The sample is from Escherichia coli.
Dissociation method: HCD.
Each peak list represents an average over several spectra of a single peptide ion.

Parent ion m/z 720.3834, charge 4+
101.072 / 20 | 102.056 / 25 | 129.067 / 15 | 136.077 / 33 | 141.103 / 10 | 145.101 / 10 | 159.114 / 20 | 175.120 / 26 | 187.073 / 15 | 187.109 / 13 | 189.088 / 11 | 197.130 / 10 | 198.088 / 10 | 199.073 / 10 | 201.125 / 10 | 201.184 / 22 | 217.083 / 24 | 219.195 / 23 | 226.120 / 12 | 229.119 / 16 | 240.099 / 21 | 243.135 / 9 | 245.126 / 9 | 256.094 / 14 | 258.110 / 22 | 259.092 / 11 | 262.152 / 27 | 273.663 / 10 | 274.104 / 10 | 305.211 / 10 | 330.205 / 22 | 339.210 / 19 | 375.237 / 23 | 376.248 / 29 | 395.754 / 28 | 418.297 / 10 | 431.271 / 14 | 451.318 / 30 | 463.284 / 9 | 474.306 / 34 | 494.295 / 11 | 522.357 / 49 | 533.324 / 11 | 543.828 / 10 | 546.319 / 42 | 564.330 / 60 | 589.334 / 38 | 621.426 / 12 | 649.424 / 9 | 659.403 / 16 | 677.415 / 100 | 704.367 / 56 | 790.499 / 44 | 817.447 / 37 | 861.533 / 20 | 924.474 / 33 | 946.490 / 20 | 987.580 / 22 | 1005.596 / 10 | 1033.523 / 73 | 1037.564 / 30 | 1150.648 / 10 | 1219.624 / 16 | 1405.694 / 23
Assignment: [iTRAQ8plex]-IDGNYGIILEVN[Deamidated]C[Carbamidomethyl]QTDFVAK[iTRAQ8plex] (fairly high, 90%)
Molecular formula: C114[13C]14H204N30[15N]2O40S | Share of listed intensity explained: 19% | Bond coverage: 8 of 19 | Organism: Escherichia coli
Assignments:
451.318 → y1
522.357 → y2
621.426 → y3
418.297 → b1
533.324 → b2
924.474 → b6
1037.564 → b7
1150.648 → b8
101.072 → imm(Q)
102.056 → imm(E)
136.077 → imm(Y)
305.211 → tag ion